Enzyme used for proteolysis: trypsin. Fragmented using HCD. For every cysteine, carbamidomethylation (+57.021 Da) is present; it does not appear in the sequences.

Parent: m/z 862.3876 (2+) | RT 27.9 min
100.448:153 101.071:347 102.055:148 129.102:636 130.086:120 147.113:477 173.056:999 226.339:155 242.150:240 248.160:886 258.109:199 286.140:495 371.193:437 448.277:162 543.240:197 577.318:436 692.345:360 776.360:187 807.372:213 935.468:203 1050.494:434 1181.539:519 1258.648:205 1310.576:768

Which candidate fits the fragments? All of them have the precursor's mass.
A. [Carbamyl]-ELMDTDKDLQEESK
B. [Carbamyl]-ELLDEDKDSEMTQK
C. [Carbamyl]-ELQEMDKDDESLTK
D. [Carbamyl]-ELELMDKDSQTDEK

[Carbamyl]-ELQEMDKDDESLTK, choice C.

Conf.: high
Fragment annotation: 173.06 is b1 | 248.16 is y2 | 1310.58 is y11 | 129.10 is y1-H2O | 1181.54 is y10 | 286.14 is b2 | 147.11 is y1 | 371.19 is internal-LQE | 577.32 is y5 | 1050.49 is y9 | 692.35 is y6 | 101.07 is immonium Q | 242.15 is internal-LQ | 807.37 is y7 | 935.47 is y8 | 258.11 is internal-QE | 543.24 is b4 | 776.36 is y13²⁺ | 448.28 is y4 | 102.06 is immonium E | 130.09 is y1-NH3